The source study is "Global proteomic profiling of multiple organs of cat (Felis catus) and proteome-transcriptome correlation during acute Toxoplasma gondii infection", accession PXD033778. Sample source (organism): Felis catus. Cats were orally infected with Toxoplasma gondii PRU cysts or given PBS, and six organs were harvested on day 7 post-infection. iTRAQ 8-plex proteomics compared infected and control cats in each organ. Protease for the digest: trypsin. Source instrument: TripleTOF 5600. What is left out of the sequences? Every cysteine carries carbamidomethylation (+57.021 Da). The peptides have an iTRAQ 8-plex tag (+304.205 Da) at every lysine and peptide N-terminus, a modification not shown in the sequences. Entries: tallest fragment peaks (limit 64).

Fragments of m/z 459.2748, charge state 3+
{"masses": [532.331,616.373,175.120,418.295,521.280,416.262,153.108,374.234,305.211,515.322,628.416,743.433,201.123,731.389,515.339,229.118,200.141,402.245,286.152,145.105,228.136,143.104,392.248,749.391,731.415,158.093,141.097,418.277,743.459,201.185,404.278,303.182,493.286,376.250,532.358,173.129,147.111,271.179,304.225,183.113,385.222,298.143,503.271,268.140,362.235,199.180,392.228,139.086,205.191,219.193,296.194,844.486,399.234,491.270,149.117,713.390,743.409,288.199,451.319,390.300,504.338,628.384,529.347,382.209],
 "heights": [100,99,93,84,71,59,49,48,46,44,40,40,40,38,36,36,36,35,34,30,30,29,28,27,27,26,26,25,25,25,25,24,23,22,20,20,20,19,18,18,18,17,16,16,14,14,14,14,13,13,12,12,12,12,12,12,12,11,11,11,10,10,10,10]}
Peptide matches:
1) LNIDSIIQR	very strong
Precursor error: -8.1 ppm
Explained intensity: 40%
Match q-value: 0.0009
Protein's organism: Felis catus
Neutral mass: 1374.803 Da
Order not fixed by the main ion series: none
Peak assignments: 158.093 -> y(1)-NH3, 175.120 -> y(1), 286.152 -> y(2)-NH3, 303.182 -> y(2), 305.211 -> cleaved tag, 390.300 -> a(1), 399.234 -> y(3)-NH3, 416.262 -> y(3), 418.295 -> b(1), 504.338 -> a(2), 515.322 -> b(2)-NH3, 529.347 -> y(4), 532.331 -> b(2), 616.373 -> y(5), 713.390 -> y(6)-H2O, 731.415 -> y(6), 743.433 -> b(4)-NH3, 844.486 -> y(7)